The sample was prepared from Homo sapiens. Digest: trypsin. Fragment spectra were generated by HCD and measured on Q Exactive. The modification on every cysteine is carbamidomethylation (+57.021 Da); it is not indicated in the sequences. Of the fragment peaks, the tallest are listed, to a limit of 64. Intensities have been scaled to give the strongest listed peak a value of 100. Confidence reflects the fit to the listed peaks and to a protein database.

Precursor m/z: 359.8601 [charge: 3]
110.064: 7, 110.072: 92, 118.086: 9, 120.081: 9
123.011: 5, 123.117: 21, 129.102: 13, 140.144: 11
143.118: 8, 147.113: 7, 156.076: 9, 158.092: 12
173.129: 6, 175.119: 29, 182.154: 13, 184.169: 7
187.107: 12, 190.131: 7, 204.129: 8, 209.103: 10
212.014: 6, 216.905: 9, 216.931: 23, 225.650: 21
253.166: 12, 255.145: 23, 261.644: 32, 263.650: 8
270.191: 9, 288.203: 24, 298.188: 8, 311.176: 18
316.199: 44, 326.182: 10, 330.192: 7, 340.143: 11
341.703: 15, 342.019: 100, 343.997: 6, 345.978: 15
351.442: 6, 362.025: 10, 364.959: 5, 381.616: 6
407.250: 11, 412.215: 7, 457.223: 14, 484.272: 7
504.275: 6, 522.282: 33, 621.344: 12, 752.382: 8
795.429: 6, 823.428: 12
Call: LRHDVMAHV [firm]
PTMs: none
Calculated monoisotopic mass: 1076.5549 Da
Precursor mass error: +3.3 ppm
Matched intensity: 40%
Bonds covered: 7 of 8
From protein: Adenylosuccinate lyase (ADSL, P30566)
Termini: one end was not made by the enzyme
Order taken from the database: L1-R2
Fragment matches: y(1) at 118.086, y(2) at 255.145, y(3) at 326.182, y(4) at 457.223, b(2) at 270.191, b(3) at 407.250, b(3)^2+ at 204.129, b(4) at 522.282, b(4)^2+ at 261.644, b(5) at 621.344, b(5)^2+ at 311.176, b(6) at 752.382, b(7) at 823.428, b(7)^2+ at 412.215, b(2)-NH3 at 253.166, b(4)-H2O at 504.275, a(7) at 795.429, int MAH at 340.143, imm(H) at 110.072